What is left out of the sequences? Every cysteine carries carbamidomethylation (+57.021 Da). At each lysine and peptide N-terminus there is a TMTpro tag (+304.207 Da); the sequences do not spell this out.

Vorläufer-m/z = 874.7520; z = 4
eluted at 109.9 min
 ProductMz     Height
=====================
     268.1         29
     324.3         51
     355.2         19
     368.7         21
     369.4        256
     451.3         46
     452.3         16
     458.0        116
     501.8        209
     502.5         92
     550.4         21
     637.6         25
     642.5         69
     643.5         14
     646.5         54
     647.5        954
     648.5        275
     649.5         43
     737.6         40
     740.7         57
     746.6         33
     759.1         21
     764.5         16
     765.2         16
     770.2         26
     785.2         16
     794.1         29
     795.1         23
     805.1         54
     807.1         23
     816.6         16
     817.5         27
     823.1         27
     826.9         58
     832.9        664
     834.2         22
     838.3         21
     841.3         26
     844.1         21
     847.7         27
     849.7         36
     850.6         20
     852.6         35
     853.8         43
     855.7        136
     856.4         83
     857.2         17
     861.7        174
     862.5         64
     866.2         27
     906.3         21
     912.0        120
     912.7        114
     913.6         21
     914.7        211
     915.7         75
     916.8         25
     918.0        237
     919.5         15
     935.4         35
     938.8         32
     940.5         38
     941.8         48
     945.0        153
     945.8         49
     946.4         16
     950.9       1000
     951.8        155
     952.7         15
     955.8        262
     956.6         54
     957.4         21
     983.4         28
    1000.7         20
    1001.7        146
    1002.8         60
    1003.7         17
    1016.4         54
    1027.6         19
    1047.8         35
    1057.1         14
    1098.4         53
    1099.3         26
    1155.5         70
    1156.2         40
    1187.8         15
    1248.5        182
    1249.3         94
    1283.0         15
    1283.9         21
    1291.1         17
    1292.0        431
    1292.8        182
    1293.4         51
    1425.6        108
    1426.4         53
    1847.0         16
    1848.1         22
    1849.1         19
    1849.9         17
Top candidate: KPPAPPSPVQSQSPSTNWSPAVPVK
Reliability: high, 99%
Also possible: none
Elemental formula: C141[13C]21H258N34[15N]6O44
Precursor error: +2.3 ppm
Matched intensity: 44%
Bonds covered: 12 of 24
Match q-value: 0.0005
Protein: Serine/arginine repetitive matrix protein 1 (SRRM1, Q8IYB3)
Position in protein: 763-787
Residues the ladder does not order: P2-V9, S11-Q12, P14-S15, T16-N17, P20-A21, P23-V24
Matched peaks:
324.3: y3^2
369.4: b1^2
451.3: y1
452.3: y1 isotope
458.0: y6^2
501.8: b4^2 or y7^2
647.5: y3
648.5: y3 isotope
737.6: b1
740.7: b9^2
746.6: y4
794.1: y12^2
912.0: b12^2
914.7: y6
915.7: y6 isotope
945.0: y15^2
955.8: b13^2
1001.7: y7
1047.8: b15^2
1155.5: b17^2
1187.8: y8
1248.5: b18^2
1292.0: b19^2
1425.6: b22^2

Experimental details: Sample source (organism): Homo sapiens. Sample conditions: strain: HEK293A; material: cells; extract: streptavidin pulldown of biotinylated proteins; multiplexed conditions: Galphaq(Q209L)-TurboID, Galphaq(wild type)-TurboID, TurboID-CaaX control. Enzyme used for proteolysis: trypsin. Acquisition details: instrument Orbitrap Fusion, fragmentation CID. Low-resolution MS/MS; allow 0.5 m/z on fragment masses.